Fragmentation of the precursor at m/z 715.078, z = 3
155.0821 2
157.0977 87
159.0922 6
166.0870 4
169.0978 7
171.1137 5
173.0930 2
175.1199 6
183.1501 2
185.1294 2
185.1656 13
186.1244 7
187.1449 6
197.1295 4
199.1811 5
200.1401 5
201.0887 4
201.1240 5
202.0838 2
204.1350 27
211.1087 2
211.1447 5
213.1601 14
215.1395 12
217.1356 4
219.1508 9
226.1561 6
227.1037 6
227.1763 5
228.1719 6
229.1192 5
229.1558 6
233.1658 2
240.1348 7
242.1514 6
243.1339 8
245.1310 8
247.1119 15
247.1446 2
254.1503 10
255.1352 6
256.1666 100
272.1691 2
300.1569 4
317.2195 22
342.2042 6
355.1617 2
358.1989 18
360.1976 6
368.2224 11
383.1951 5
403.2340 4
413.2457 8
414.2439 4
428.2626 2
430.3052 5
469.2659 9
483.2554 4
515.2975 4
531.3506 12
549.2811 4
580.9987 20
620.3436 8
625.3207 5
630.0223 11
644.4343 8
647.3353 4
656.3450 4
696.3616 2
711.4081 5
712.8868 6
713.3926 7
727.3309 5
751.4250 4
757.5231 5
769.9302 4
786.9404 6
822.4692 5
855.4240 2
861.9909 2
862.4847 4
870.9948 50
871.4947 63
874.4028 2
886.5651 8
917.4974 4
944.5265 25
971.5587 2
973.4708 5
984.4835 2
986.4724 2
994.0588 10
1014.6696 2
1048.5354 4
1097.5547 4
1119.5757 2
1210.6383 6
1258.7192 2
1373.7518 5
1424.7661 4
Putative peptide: [+43.0058]-IVFPAAKDEDKELITIIGK
P(correct): 0.90
Mods: carbamylation on the N-terminus | Theoretical neutral mass: 2142.1936 Da | Explained intensity: 66% | Backbone bonds with an ion: 16 of 18 | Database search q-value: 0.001 | Organism: Nematostella vectensis | Precursor neutral mass: 2142.212 Da | Order not fixed by the main ion series: E9-D10, G18-K19
Peaks accounted for: 157.0977 -> b1; 169.0978 -> internal-PA; 171.1137 -> internal-IG; 186.1244 -> y2-H2O; 187.1449 -> internal-IT-CO; 197.1295 -> internal-IT-H2O; 199.1811 -> internal-LI-CO; 200.1401 -> internal-AK; 204.1350 -> y2; 215.1395 -> internal-IT; 217.1356 -> internal-FP-CO; 219.1508 -> internal-VF-CO; 227.1763 -> internal-LI; 228.1719 -> a2; 240.1348 -> internal-PAA; 243.1339 -> internal-EL; 245.1310 -> internal-FP; 247.1446 -> internal-VF; 256.1666 -> b2; 317.2195 -> y3; 403.2340 -> b3; 430.3052 -> y4; 483.2554 -> internal-PAAKD; 531.3506 -> y5; 580.9987 -> y16^3; 630.0223 -> y17^3; 644.4343 -> y6; 751.4250 -> y13^2; 757.5231 -> y7; 786.9404 -> y14^2; 822.4692 -> y15^2; 861.9909 -> y16-H2O^2; 862.4847 -> y16-NH3^2; 870.9948 -> y16^2; 871.4947 -> y16^2 13C; 886.5651 -> y8; 944.5265 -> y17^2; 994.0588 -> y18^2; 1014.6696 -> y9; 1258.7192 -> y11; 1373.7518 -> y12

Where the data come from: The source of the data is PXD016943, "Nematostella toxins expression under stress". The material is from Nematostella vectensis. Proteins were proteolysed with trypsin. Peptides were fragmented with HCD and the spectra were recorded on Q Exactive.